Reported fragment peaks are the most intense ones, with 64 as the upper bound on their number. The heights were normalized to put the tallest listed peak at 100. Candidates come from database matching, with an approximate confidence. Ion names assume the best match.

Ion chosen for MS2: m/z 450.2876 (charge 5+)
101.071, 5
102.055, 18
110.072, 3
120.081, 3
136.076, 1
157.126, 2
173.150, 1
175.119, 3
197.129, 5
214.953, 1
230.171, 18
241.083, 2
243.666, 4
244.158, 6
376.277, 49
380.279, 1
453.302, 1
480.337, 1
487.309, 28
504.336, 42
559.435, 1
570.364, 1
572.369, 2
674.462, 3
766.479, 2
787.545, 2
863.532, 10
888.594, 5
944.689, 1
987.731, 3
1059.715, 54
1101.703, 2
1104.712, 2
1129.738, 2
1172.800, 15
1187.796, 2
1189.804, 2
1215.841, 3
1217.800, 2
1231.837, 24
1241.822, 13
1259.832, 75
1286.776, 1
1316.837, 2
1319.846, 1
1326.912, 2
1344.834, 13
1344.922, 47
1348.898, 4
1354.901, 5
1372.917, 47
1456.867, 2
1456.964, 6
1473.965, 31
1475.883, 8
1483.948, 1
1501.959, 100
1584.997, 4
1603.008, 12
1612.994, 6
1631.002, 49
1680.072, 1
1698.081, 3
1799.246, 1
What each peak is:
m/z 376.277: y1
m/z 504.336: y2
m/z 944.689: b2
m/z 1059.715: b3
m/z 1172.800: b4
m/z 1259.832: b5
m/z 1372.917: b6
m/z 1501.959: b7
m/z 1631.002: b8
m/z 487.309: y2-NH3
m/z 244.158: y2-NH3^2
m/z 1241.822: b5-H2O
m/z 1354.901: b6-H2O
m/z 1483.948: b7-H2O
m/z 1612.994: b8-H2O
m/z 559.435: a1
m/z 1231.837: a5
m/z 1344.922: a6
m/z 1473.965: a7
m/z 1603.008: a8
m/z 101.071: imm(Q)
m/z 102.055: imm(E)
m/z 230.171: whole tag
Assignment: [+229.1629]-K[+229.1629]K[+229.1629]DLSLEEIQK[+229.1629]
ID confidence: 0.99
Runners-up: nothing close
Elemental formula: C90[13C]16H183N19[15N]4O28 | Theoretical neutral mass: 2246.4021 Da | Error: -0.2 ppm | Intensity explained: 84% | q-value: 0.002 | Residues the ladder does not order: K1-K2

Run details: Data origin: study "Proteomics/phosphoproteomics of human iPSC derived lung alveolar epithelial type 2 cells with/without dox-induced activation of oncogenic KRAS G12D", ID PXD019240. Origin (species): Homo sapiens. Sample details: strain: iPSC line with NKX2-1 GFP and SFTPC tdTomato reporters; material: iPSC-derived alveolar epithelial type 2 cells; genotype: doxycycline-inducible KRAS G12D in AAVS1; extract: whole proteome; tmt mix: doxycycline vs vehicle. The protease here was trypsin. These spectra were measured on Q Exactive HF-X. Fragments with a clear isotope pattern were recalculated as singly charged ions.